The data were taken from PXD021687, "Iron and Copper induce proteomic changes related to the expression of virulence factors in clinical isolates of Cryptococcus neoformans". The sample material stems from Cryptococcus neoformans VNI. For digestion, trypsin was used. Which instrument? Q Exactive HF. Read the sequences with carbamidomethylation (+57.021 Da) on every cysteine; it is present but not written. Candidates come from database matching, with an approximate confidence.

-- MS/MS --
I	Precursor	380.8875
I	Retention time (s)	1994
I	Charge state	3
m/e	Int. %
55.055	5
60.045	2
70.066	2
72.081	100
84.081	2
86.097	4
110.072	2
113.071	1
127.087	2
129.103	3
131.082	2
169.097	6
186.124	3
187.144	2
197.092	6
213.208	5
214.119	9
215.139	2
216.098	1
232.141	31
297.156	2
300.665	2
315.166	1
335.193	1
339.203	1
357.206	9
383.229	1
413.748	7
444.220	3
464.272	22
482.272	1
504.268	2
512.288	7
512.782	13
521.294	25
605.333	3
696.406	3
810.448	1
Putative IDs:
1. VNTLIRPDGR (prob. 0.99)
Mods: none; Chemical formula: C48H85N17O15; Cleavages seen: 7 of 9; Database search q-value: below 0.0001; Organism: Cryptococcus neoformans
Fragment ions: imm. P at 70.066, imm. V at 72.081, imm. L/I at 86.097, a2 at 186.124, internal TL-CO at 187.144, b2-NH3 at 197.092, b2 at 214.119, internal TL at 215.139, internal NT at 216.098, y2 at 232.141, b3-H2O at 297.156, y5++ at 300.665, b3 at 315.166, y6++ at 357.206, y7++ at 413.748, y4 at 444.220, y8++ at 464.272, internal IRPD at 482.272, y9-H2O++ at 512.288, y9-NH3++ at 512.782, y9++ at 521.294